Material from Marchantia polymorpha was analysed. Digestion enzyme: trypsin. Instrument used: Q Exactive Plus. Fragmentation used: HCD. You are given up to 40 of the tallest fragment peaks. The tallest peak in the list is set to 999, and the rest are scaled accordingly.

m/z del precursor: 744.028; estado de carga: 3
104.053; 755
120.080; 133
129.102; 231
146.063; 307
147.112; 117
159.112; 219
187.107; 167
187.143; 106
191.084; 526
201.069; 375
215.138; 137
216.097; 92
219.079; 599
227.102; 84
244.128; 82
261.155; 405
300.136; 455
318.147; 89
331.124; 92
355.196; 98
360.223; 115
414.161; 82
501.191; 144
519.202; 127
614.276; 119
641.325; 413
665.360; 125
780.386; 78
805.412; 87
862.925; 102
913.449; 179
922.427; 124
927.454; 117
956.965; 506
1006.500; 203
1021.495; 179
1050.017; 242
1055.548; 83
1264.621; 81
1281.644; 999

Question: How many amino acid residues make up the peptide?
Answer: It contains 20 residues.

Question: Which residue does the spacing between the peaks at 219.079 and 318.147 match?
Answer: The separation is 99.068, consistent with valine (V) at residue mass 99.068.

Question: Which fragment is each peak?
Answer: 147.112 is y1, 261.155 is y2, 360.223 is y3, 665.360 is y6, 780.386 is y7, 927.454 is y8, 1055.548 is y9, 1281.644 is y11, 641.325 is y11(2+), 805.412 is y14(2+), 862.925 is y15(2+), 913.449 is y16(2+), 956.965 is y17(2+), 1006.500 is y18(2+), 1050.017 is y19(2+), 219.079 is b2, 318.147 is b3, 129.102 is y1-H2O, 244.128 is y2-NH3, 1264.621 is y11-NH3, 201.069 is b2-H2O, 300.136 is b3-H2O, 191.084 is a2, 159.112 is internal SV-CO, 187.107 is internal SV, 187.143 is internal TI-CO, 215.138 is internal TI, 216.097 is internal NT, 227.102 is internal PE, 331.124 is internal TDN, 355.196 is internal PEK, 104.053 is imm M, 120.080 is imm F

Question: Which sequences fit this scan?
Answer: MSVSTDNTIPEKFDFSAVNK
Estimated confidence: 0.99